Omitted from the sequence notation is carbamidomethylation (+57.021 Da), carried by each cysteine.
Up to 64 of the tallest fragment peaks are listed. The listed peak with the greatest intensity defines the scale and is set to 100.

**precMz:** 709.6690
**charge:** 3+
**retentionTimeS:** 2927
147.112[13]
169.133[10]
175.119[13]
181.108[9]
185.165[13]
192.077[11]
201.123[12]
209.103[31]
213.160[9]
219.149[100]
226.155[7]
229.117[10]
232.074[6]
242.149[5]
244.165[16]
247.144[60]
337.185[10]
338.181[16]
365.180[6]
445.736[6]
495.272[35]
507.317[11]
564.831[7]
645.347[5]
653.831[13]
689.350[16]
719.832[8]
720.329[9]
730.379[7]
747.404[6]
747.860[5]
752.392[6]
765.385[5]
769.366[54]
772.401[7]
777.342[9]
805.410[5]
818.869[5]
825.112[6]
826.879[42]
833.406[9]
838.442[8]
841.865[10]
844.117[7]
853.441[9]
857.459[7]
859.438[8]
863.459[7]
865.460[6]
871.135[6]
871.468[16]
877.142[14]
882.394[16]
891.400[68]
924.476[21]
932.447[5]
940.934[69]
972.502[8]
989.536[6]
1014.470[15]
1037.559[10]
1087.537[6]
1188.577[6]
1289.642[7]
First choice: VFVEDCATTDLESTRREV (99%)
Modifications: only the fixed ones | Chemical formula: C88H143N25O34S | Calculated mass: 2125.9950 Da | Precursor error: -4.6 ppm | Bond coverage: 10 of 17 | From protein: Neutrophil cytosol factor 2 (NCF2, P19878) | Species: Homo sapiens | Observed mass: 2125.985 Da | Residues the ladder does not order: T8-D10, L11-E12, S13-R16, E17-V18
Fragment ions: a2 at 219.149, b16^2+ at 940.934, y15^2+ at 891.400, b2 at 247.144, y13^2+ at 769.366, y14^2+ at 826.879, y8^2+ at 495.272, y15-18^2+ at 882.394, y12^2+ at 689.350, y17^2+ at 1014.470, y11^2+ at 653.831, y2-18 at 229.117, y8-17 at 972.502, y6-17 at 730.379, y11-17 at 1289.642, y10-17 at 1188.577, y9-17 at 1087.537, internal CA at 232.074, y6 at 747.404, y8 at 989.536

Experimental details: Taxonomy: Homo sapiens. Sample details: clinical group: rheumatoid arthritis; material: CD14+ monocytes; method: LC-MS/MS Q Exactive. Fragmented using HCD.